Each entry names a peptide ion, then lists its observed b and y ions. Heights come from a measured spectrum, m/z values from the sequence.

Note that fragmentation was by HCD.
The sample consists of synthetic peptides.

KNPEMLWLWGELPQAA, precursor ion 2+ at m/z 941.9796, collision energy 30
161.092 → 1 = y2
243.145 → 4 = b2
289.151 → 5 = y3
340.198 → 1 = b3
386.203 → 100 = y4
469.241 → 2 = b4
499.287 → 10 = y5
506.768 → 1 = b8++
599.807 → 1 = b9++
600.281 → 4 = b5
628.318 → 2 = b10++
628.330 → 2 = y6
685.352 → 3 = y7
692.840 → 3 = b11++
713.365 → 10 = b6
749.382 → 1 = b12++
861.937 → 1 = b14++
871.431 → 6 = y8
897.456 → 3 = b15++
899.444 → 11 = b7
984.515 → 3 = y9
1012.528 → 14 = b8
1170.594 → 2 = y10
1198.608 → 8 = b9
1255.629 → 4 = b10
1384.672 → 6 = b11
1497.756 → 7 = b12

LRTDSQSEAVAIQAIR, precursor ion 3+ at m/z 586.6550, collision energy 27
175.119 → 14 = y1
270.192 → 4 = b2
288.203 → 11 = y2
300.695 → 9 = y5++
351.182 → 4 = b6++
359.240 → 12 = y3
394.698 → 4 = b7++
459.220 → 17 = b8++
487.299 → 43 = y4
494.738 → 38 = b9++
544.273 → 14 = b10++
573.299 → 5 = b5
579.791 → 8 = b11++
600.383 → 58 = y5
671.420 → 100 = y6
701.358 → 17 = b6
735.881 → 3 = b14++
770.488 → 32 = y7
788.390 → 8 = b7
841.525 → 24 = y8
917.432 → 18 = b8
970.568 → 5 = y9
988.469 → 47 = b9
1087.538 → 10 = b10
1158.575 → 12 = b11

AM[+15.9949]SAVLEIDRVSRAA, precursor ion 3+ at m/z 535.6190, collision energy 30
161.092 → 1 = y2
219.080 → 9 = b2
306.112 → 3 = b3
330.201 → 4 = y6++
377.149 → 1 = b4
387.714 → 1 = y7++
404.225 → 1 = y4
444.257 → 3 = y8++
476.217 → 1 = b5
503.294 → 1 = y5
508.778 → 5 = y9++
565.320 → 15 = y10++
614.854 → 19 = y11++
650.373 → 18 = y12++
659.395 → 1 = y6
693.889 → 100 = y13++
767.406 → 1 = y14++

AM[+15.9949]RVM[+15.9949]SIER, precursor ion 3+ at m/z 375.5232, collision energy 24
175.119 → 26 = y1
188.094 → 8 = b3++
237.628 → 14 = b4++
304.162 → 42 = y2
311.146 → 16 = b5++
354.662 → 3 = b6++
417.246 → 28 = y3
453.745 → 55 = y7++
474.249 → 19 = b4
504.278 → 100 = y4
527.263 → 79 = y8++
621.285 → 3 = b5
651.313 → 16 = y5
708.317 → 5 = b6

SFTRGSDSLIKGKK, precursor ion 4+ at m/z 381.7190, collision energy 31
147.113 → 48 = y1
230.666 → 7 = y4++
235.108 → 13 = b2
275.208 → 10 = y2
287.208 → 12 = y5++
332.229 → 71 = y3
343.750 → 7 = y6++
376.172 → 3 = b7++
387.266 → 25 = y7++
396.907 → 3 = y11+++
417.223 → 6 = b12+++
430.589 → 100 = y12+++
460.324 → 78 = y4
479.612 → 50 = y13+++
516.806 → 8 = y10++
549.278 → 3 = b5
573.408 → 60 = y5
686.492 → 6 = y6
751.337 → 31 = b7
838.369 → 7 = b8

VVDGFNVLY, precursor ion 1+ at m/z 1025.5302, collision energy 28
199.144 → 5 = b2
295.165 → 9 = y2
314.171 → 5 = b3
371.193 → 7 = b4
394.234 → 1 = y3
508.277 → 3 = y4
518.261 → 14 = b5
632.304 → 86 = b6
655.345 → 1 = y5
731.372 → 100 = b7
844.456 → 21 = b8
926.462 → 1 = y8

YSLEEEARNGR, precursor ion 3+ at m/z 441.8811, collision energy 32
175.119 → 5 = y1
232.140 → 4 = y2
251.103 → 7 = b2
251.646 → 1 = y4++
287.164 → 13 = y5++
346.183 → 4 = y3
351.686 → 8 = y6++
416.207 → 18 = y7++
480.728 → 29 = y8++
502.284 → 1 = y4
537.270 → 65 = y9++
573.322 → 1 = y5
580.786 → 100 = y10++
702.364 → 1 = y6
831.407 → 1 = y7
960.449 → 1 = y8

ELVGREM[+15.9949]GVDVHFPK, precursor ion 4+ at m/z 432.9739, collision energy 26
147.113 → 5 = y1
243.134 → 4 = b2
244.166 → 12 = y2
264.650 → 9 = y4++
314.184 → 25 = y5++
371.698 → 6 = y6++
391.234 → 13 = y3
444.224 → 3 = y11+++
449.743 → 3 = y8++
463.231 → 100 = y12+++
496.254 → 37 = y13+++
528.293 → 10 = y4
627.361 → 6 = y5
694.343 → 10 = y12++
742.388 → 24 = y6
743.877 → 1 = y13++
841.457 → 1 = y7
898.478 → 1 = y8